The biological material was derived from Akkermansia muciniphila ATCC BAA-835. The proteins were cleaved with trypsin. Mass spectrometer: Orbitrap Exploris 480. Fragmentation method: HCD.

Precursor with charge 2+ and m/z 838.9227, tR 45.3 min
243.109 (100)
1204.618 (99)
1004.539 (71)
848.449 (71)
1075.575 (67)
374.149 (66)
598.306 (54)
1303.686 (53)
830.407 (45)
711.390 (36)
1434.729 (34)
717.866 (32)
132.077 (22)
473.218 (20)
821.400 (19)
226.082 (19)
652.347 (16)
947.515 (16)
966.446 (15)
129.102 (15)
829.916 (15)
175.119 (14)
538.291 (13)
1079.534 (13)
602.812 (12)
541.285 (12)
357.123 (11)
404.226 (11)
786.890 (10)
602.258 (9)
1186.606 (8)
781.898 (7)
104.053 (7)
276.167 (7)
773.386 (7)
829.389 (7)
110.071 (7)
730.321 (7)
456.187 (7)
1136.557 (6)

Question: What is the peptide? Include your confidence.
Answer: NQMVEAGVHLGHQTR, very strong

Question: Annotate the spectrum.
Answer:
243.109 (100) b2+
1204.618 (99) y11+
1004.539 (71) y9+
848.449 (71) y7+
1075.575 (67) y10+
374.149 (66) b3+
598.306 (54) y5+
1303.686 (53) y12+
830.407 (45) precursor-NH3++
711.390 (36) y6+
1434.729 (34) y13+
717.866 (32) y13++
132.077 (22) none
473.218 (20) b4+
821.400 (19) none
226.082 (19) b2-NH3+
652.347 (16) y12++
947.515 (16) y8+
966.446 (15) b9+
129.102 (15) none
829.916 (15) precursor-H2O++
175.119 (14) y1+
538.291 (13) y10++
1079.534 (13) b10+
602.812 (12) y11++
541.285 (12) y4+
357.123 (11) b3-NH3+
404.226 (11) y3+
786.890 (10) none
602.258 (9) b5+
1186.606 (8) y11-H2O+
781.898 (7) y14++
104.053 (7) M immonium
276.167 (7) y2+
773.386 (7) y14-NH3++
829.389 (7) b8+
110.071 (7) H immonium
730.321 (7) b7+
456.187 (7) b4-NH3+
1136.557 (6) b11+

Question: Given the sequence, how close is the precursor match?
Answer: Theory gives m/z 838.9179; the error is then +5.7 ppm.